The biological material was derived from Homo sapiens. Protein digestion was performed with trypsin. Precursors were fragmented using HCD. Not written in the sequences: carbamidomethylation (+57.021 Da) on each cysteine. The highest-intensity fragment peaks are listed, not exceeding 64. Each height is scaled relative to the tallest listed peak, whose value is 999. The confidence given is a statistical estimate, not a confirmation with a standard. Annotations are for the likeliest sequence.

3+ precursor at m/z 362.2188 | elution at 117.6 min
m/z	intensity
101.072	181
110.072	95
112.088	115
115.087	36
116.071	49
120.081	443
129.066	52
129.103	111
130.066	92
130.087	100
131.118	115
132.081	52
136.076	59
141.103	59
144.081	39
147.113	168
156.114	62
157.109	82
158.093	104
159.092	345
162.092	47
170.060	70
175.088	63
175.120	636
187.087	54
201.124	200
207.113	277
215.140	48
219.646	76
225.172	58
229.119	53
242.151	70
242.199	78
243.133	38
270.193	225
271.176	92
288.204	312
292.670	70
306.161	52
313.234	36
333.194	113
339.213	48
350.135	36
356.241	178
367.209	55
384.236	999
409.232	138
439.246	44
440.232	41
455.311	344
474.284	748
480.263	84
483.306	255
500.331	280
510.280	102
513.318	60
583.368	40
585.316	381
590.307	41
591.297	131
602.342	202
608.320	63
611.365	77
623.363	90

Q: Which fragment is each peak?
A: 175.12 y1; 288.20 y2; 474.28 y3; 602.34 y4; 270.19 b2; 384.24 b3; 483.31 b4; 611.37 b5; 157.11 y1-18; 158.09 y1-17; 271.18 y2-17; 585.32 y4-17; 367.21 b3-17; 242.20 a2; 356.24 a3; 455.31 a4; 583.37 a5; 101.07 Q immonium; 112.09 R-17 immonium; 159.09 W immonium

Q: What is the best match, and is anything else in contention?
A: RLNVQWLR 0.99